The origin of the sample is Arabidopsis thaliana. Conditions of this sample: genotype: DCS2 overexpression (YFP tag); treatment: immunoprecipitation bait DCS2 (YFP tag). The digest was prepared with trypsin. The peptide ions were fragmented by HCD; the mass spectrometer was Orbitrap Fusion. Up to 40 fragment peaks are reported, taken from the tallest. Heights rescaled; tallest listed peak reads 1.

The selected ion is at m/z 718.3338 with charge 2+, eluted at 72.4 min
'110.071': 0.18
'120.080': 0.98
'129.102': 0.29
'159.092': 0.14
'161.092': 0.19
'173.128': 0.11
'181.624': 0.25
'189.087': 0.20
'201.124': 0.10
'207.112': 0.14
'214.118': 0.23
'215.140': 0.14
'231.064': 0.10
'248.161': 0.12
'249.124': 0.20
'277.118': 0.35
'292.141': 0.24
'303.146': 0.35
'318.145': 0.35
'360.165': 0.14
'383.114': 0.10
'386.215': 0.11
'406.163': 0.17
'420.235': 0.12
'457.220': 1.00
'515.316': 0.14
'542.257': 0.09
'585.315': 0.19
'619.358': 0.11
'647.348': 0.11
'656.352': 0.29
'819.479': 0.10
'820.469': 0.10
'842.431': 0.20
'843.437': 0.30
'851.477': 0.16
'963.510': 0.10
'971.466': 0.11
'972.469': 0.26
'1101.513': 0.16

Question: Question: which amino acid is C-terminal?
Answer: It is phenylalanine (F).

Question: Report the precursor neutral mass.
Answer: It is 1434.653 Da, since (m/z − 1.00728) × 2 gives that value.

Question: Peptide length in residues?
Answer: 12 residues long.

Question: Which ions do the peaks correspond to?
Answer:
457.220 → y4
120.080 → Imm-F
318.145 → b3-18
303.146 → y2
277.118 → internal FE
656.352 → y6
292.141 → internal PGH
189.087 → b2
842.431 → y7
249.124 → internal FE-28
161.092 → a2
585.315 → y5
110.071 → Imm-H
406.163 → internal FEE
360.165 → y3
159.092 → Imm-W
420.235 → internal KPGH
971.466 → y8

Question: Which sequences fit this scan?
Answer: TSFEEWAKPGHF
Match confidence: 99%

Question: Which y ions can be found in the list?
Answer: y2, y3, y4, y5, y6, y7 and y8.

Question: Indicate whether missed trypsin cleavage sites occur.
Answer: Missed sites: 0.

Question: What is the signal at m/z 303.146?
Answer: That's y2 at m/z 303.146, in other words the last 2 residues (HF), charge 1+.